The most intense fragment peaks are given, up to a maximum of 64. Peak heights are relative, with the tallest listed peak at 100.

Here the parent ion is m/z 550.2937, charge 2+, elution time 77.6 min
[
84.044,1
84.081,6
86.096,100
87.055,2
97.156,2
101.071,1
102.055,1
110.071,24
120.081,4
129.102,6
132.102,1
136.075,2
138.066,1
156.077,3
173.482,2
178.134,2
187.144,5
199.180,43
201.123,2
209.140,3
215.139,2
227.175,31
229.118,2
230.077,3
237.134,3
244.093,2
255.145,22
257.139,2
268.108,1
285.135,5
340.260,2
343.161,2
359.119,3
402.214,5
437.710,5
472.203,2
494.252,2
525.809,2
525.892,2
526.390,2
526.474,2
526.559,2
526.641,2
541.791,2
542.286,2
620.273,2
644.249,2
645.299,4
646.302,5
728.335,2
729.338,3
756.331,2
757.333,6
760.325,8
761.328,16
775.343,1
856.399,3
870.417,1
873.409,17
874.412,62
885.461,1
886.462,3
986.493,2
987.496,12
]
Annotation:
84.044 → Imm-E-H2O
86.096 → Imm-L/I
87.055 → Imm-N
102.055 → Imm-E
110.071 → Imm-H
120.081 → Imm-F
199.180 → a_2
201.123 → internal-LD-CO
227.175 → b_2
229.118 → internal-LD
230.077 → internal-DN
237.134 → y_2-H2O
244.093 → internal-NE
255.145 → y_2
257.139 → internal-FH-CO
285.135 → internal-FH
340.260 → b_3
343.161 → internal-LDN
359.119 → internal-DNE
402.214 → y_3
472.203 → internal-LDNE
645.299 → y_5
760.325 → y_6
873.409 → y_7
986.493 → y_8
Candidate sequences: {"ILLDNEFHV": "99%"}
Precursor mass error: +1.7 ppm | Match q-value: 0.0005 | Species: Homo sapiens | Order not fixed by the main ion series: N5-E6, H8-V9

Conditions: The sample was prepared from Homo sapiens. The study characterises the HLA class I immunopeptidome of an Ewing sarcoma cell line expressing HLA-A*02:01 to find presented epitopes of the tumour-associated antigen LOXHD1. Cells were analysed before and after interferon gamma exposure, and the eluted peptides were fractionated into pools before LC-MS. Conditions of this sample: run type: fraction series; strain: SK-N-MC expressing HLA-A*02:01; material: cells; health: Ewing sarcoma; treatment: interferon gamma; dose: 100 IU/mL; time: 24 h; extract: HLA class I peptides (bb7.2 immunoprecipitation); fraction: 7. Protease treatment was omitted before the peptides were measured. Precursors were fragmented using HCD; instrument: Orbitrap Fusion.